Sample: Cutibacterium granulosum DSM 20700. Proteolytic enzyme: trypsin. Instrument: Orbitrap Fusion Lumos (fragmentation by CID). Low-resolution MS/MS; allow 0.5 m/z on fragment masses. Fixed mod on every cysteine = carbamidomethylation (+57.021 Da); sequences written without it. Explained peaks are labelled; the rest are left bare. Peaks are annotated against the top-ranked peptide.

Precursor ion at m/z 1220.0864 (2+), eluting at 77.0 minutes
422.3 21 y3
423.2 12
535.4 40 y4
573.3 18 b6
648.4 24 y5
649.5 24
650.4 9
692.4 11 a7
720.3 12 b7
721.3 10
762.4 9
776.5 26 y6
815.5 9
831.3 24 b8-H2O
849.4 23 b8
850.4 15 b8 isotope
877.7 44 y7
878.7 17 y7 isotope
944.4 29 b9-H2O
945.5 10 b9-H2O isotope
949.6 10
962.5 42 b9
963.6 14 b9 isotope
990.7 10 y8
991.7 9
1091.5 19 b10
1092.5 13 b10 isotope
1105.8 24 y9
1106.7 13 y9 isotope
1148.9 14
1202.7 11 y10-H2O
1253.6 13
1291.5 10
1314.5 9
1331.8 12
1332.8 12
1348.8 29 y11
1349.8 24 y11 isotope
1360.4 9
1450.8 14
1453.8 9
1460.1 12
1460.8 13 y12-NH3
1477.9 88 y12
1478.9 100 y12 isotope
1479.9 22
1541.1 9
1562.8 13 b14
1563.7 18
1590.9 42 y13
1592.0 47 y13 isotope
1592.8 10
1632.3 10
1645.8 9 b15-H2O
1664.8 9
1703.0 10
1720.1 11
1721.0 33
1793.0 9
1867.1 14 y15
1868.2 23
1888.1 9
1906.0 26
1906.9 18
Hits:
1. AAEDGEFEIEQDDLTQLLFQK	almost certain
Elemental formula: C107H163N25O40 | Mass error: +3.8 ppm | Matched intensity: 67% | Species: Cutibacterium granulosum | Precursor neutral mass: 2438.158 Da